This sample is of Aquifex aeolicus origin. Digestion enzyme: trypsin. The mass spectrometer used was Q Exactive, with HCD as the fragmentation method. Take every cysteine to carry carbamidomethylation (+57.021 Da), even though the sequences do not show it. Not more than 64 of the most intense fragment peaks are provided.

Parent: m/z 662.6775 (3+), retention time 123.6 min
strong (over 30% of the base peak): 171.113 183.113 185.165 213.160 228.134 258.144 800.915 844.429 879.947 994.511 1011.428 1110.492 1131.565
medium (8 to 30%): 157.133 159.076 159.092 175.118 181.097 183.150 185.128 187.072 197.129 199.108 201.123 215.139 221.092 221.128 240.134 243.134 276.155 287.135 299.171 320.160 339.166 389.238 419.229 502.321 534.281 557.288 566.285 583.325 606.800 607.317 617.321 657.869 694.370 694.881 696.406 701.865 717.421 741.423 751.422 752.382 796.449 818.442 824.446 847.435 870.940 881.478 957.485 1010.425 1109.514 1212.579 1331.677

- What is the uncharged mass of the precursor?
  The neutral mass is 1985.011 Da, from (m/z − 1.00728) × 3.

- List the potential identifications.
  - GAVASPTASLHFSEELLEK	confident, 99%

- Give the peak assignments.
  159.08 = AS internal, 171.11 = AV internal, 181.10 = PT-H2O internal, 183.11 = SL-H2O internal, 199.11 = PT internal, 201.12 = SL internal, 215.14 = EL-CO internal, 228.13 = b3, 243.13 = EL internal, 258.14 = y2-H2O, 276.16 = y2, 299.17 = b4, 389.24 = y3, 502.32 = y4, 557.29 = y9-H2O^2, 566.29 = y9^2, 607.32 = PTASLH internal, 701.87 = y12^2, 752.38 = y13^2, 800.92 = y14^2, 844.43 = y15^2, 847.44 = y7, 870.94 = y16-H2O^2, 879.95 = y16^2, 994.51 = y8, 1131.57 = y9, 1331.68 = y11

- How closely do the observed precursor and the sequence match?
  Using the theoretical m/z of 662.6775, one obtains an error of +0.1 ppm.

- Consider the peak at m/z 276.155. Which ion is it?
  The peak at m/z 276.155 is the ion y2, which here means the last 2 residues (EK), charge 1+.

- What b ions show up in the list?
  b3 and b4.